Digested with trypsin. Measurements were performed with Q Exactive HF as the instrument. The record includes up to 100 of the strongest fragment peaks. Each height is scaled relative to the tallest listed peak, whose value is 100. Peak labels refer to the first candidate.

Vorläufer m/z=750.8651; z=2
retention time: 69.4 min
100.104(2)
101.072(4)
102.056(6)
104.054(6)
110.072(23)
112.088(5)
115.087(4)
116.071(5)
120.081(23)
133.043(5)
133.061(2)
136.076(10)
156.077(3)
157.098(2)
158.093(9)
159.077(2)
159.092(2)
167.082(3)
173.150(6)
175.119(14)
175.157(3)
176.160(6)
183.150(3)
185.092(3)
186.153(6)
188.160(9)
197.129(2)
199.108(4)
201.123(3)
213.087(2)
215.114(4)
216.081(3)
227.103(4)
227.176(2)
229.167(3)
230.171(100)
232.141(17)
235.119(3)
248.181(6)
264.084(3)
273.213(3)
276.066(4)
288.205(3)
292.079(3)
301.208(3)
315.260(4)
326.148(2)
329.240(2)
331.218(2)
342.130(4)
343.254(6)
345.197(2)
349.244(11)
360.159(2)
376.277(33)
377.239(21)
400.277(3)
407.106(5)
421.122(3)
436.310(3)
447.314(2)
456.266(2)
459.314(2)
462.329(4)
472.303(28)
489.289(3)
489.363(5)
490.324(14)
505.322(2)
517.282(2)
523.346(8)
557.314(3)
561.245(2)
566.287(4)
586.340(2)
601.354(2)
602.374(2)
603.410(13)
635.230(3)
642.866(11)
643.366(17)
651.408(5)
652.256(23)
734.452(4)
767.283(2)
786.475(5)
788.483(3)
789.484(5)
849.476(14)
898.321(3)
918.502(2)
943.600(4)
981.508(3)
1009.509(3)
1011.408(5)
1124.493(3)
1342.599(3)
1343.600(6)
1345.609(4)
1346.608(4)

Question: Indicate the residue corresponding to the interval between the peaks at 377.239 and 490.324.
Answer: Observed 113.085, residue mass 113.084, matched to leucine or isoleucine (L/I).

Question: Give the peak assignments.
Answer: 102.056 = E immonium, 104.054 = M immonium, 112.088 = R-NH3 immonium, 120.081 = F immonium, 133.043 = C(cam) immonium, 158.093 = y1-NH3, 175.119 = y1, 215.114 = y2-NH3, 230.171 = tag ion, 232.141 = y2, 349.244 = a1, 360.159 = int. LMD, 377.239 = b1, 407.106 = int. MDC(+57.02), 421.122 = int. C(+57.02)ME, 462.329 = a2, 490.324 = b2, 603.410 = b3, 635.230 = y5-NH3, 652.256 = y5, 734.452 = b4, 767.283 = y6, 849.476 = b5, 898.321 = y7, 981.508 = a6, 1009.509 = b6, 1011.408 = y8, 1124.493 = y9

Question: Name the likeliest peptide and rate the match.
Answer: (+229.16)-FILMDC(+57.02)MEGR, secure, 99%

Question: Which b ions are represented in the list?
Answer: b1, b2, b3, b4, b5 and b6.

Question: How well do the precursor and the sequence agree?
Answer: m/z calculated: 750.8642. Resulting error: +1.3 ppm.